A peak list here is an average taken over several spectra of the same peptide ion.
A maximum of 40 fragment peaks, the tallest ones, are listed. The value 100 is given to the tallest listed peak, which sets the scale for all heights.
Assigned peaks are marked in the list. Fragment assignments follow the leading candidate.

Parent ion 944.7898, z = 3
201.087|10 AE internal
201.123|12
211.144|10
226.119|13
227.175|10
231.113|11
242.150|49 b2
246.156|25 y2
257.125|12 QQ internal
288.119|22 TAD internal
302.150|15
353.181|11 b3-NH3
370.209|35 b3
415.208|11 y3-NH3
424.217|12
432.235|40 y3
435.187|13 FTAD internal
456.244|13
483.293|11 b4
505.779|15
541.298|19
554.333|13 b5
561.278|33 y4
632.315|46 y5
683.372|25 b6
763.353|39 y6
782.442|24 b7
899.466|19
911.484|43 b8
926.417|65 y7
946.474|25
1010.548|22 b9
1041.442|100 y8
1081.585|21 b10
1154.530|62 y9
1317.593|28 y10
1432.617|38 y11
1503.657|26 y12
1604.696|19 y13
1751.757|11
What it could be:
#1 IQQLAEVEVAFTADYIDYMAEWAR, probability 0.99
Formula: C129H190N30O40S; Monoisotopic mass: 2831.3476 Da; Intensity explained: 82%; Species: Escherichia coli; Residues the ladder does not order: I1-Q2, A23-R24

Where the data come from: The origin of the sample is Escherichia coli. The spectra were recorded with HCD fragmentation.